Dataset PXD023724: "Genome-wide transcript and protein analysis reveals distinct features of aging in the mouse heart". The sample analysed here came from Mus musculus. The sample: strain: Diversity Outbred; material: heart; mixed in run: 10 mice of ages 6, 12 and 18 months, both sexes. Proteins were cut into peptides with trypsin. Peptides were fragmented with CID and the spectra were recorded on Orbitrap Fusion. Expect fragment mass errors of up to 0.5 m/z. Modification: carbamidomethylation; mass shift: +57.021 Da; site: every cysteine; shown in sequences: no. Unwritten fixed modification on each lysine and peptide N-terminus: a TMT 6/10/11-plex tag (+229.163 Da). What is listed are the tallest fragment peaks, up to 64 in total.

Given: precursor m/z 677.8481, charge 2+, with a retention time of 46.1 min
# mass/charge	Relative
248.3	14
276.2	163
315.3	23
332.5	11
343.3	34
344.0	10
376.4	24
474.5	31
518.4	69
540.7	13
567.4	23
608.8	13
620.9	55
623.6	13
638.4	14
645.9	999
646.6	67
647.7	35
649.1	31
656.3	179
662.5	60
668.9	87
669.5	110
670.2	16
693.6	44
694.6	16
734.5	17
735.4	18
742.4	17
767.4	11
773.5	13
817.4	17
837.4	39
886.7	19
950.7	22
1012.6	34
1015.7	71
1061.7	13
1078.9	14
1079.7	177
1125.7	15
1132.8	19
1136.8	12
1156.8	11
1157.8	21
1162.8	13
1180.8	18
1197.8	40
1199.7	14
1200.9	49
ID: LMM[+15.9949]SELETR 90%; alternatively LM[+15.9949]MSELETR 10%
Mass error: -1.4 ppm | Bond coverage: 5 of 8 | Precursor neutral mass: 1353.682 Da | Stretches of unproven order: M3-E5, T8-R9
Assignments, taking the likeliest candidate: b7 = 1079.7, y2 = 276.2, p-H2O(2+) = 668.9, y4 = 518.4, b5 = 837.4, y8 = 1012.6, b1 = 343.3, b2 = 474.5, b6 = 950.7